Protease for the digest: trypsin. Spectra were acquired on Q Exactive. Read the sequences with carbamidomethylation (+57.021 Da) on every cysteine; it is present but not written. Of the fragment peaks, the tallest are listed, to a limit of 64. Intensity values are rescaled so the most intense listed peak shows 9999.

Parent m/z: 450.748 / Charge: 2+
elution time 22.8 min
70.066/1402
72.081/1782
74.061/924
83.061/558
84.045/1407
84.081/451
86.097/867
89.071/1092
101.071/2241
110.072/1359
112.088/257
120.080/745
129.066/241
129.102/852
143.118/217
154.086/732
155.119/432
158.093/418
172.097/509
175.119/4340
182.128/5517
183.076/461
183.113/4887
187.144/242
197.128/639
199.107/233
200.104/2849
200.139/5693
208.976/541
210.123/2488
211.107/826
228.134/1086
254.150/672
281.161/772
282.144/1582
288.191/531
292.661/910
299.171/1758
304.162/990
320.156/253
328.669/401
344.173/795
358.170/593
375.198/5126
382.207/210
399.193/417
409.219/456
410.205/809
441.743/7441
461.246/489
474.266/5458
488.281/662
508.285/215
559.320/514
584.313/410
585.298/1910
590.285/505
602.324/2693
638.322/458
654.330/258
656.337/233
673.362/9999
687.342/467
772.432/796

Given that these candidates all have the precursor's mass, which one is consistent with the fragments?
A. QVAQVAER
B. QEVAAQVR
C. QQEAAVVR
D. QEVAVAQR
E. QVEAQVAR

A. Counting the matched b and y ions gives 9 for A, 2 for B, 2 for C, 2 for D and 4 for E.

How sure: almost certain, 99%
Labelled peaks: 175.119 y1, 304.162 y2, 375.198 y3, 474.266 y4, 602.324 y5, 673.362 y6, 772.432 y7, 228.134 b2, 299.171 b3, 158.093 y1-NH3, 358.170 y3-NH3, 584.313 y5-H2O, 585.298 y5-NH3, 292.661 y5-H2O++, 656.337 y6-NH3, 328.669 y6-NH3++, 210.123 b2-H2O, 211.107 b2-NH3, 281.161 b3-H2O, 282.144 b3-NH3, 409.219 b4-H2O, 410.205 b4-NH3, 508.285 b5-H2O, 101.071 a1, 200.139 a2, 441.743 precursor-H2O++, 200.104 AQ internal, 72.081 immonium V, 84.045 immonium E-H2O, 112.088 immonium R-NH3